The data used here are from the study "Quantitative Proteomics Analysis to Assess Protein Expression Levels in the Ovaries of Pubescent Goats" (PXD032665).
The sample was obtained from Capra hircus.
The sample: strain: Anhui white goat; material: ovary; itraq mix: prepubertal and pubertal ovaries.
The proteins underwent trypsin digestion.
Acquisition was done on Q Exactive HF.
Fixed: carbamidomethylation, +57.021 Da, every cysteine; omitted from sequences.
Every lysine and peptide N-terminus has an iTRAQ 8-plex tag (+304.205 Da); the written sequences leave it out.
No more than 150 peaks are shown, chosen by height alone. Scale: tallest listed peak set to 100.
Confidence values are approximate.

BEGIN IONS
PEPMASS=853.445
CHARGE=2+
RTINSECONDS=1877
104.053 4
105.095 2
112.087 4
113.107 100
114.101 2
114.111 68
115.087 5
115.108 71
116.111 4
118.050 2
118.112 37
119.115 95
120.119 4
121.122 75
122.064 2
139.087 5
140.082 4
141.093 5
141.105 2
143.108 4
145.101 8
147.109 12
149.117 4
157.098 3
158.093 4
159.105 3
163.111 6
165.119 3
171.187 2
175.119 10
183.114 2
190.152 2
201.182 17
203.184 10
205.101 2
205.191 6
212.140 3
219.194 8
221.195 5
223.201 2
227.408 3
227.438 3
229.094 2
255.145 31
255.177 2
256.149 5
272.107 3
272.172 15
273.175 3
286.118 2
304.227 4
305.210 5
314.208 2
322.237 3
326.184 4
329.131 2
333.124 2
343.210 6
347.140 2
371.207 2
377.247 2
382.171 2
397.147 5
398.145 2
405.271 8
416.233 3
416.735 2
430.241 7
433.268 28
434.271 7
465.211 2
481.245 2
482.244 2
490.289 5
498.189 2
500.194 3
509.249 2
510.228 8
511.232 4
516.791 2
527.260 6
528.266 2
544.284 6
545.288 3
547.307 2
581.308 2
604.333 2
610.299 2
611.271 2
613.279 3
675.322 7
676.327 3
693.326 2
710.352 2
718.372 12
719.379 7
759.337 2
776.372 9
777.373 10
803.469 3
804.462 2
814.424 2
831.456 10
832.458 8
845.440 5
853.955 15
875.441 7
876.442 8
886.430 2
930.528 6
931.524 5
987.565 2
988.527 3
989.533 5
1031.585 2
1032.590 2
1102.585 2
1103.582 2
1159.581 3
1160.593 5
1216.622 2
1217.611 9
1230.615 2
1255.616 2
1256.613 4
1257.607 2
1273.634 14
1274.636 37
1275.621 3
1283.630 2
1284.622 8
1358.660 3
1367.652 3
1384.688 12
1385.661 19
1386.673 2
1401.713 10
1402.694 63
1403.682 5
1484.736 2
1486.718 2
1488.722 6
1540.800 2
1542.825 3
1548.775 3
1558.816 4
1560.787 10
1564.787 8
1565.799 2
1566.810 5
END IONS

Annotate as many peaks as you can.
- 104.053: immonium M
- 112.087: immonium R-NH3
- 113.107: reporter
- 114.111: reporter
- 115.108: reporter
- 116.111: reporter
- 118.112: reporter
- 119.115: reporter
- 120.119: reporter
- 121.122: reporter
- 158.093: y1-NH3
- 175.119: y1
- 229.094: int. GGN
- 255.145: y2-NH3
- 256.149: y2-NH3 isotope
- 272.172: y2
- 273.175: y2 isotope
- 305.210: whole tag
- 314.208: int. LVT
- 326.184: y3-NH3
- 333.124: int. MNS
- 343.210: y3
- 347.140: int. TMN
- 405.271: a1
- 430.241: y4
- 433.268: b1
- 434.271: b1 isotope
- 490.289: b2
- 527.260: y5-NH3
- 528.266: y5-NH3 isotope
- 544.284: y5
- 545.288: y5 isotope
- 547.307: b3
- 604.333: b4
- 675.322: y6
- 676.327: y6 isotope
- 718.372: b5
- 719.379: b5 isotope
- 759.337: y7-NH3
- 776.372: y7
- 803.469: a6
- 814.424: b6-NH3
- 831.456: b6
- 832.458: b6 isotope
- 875.441: y8
- 930.528: b7
- 931.524: b7 isotope
- 988.527: y9
- 1031.585: b8
- 1032.590: b8 isotope
- 1102.585: y10
- 1103.582: y10 isotope
- 1159.581: y11
- 1160.593: y11 isotope
- 1216.622: y12
- 1255.616: y13-H2O
- 1256.613: y13-NH3
- 1257.607: y13-NH3 isotope
- 1273.634: y13

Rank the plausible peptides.
QGGGNLVTMNSAPR
Conf.: almost certain

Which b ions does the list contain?
b1, b2, b3, b4, b5, b6, b7 and b8.

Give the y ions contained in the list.
y1, y2, y3, y4, y5, y6, y7, y8, y9, y10, y11, y12 and y13.